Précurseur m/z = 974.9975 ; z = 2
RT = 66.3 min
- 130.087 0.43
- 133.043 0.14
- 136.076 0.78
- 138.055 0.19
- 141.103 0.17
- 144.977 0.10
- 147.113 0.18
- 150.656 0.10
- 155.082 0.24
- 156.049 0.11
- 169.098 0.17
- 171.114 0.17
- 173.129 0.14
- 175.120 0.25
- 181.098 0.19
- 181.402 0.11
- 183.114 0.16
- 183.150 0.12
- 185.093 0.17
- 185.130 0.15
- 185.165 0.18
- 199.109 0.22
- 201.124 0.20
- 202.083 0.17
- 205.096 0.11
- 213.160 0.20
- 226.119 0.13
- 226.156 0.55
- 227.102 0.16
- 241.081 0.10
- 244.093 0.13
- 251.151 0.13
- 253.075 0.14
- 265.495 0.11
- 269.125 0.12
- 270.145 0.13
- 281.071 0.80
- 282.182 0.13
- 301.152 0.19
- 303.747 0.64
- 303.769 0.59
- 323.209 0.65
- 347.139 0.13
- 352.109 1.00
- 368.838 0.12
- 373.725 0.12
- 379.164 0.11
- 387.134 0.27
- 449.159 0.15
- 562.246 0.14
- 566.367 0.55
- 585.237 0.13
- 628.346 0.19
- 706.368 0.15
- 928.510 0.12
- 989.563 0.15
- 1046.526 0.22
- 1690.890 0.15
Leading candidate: C(+39.99)HAPLAQAQALVTSELEK, 40%
Peak labels:
130.09  y1-NH3
147.11  y1
253.08  a2
281.07  b2
282.18  int(APL)
352.11  b3
449.16  b4
562.25  b5
706.37  y6
989.56  y9

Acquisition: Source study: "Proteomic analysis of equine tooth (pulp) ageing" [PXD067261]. Taxon: Equus caballus. Sample details: material: dental pulp of cheek tooth; extract: guanidine hydrochloride extract. The proteins were cleaved with trypsin. Instrument of acquisition: Q Exactive HF.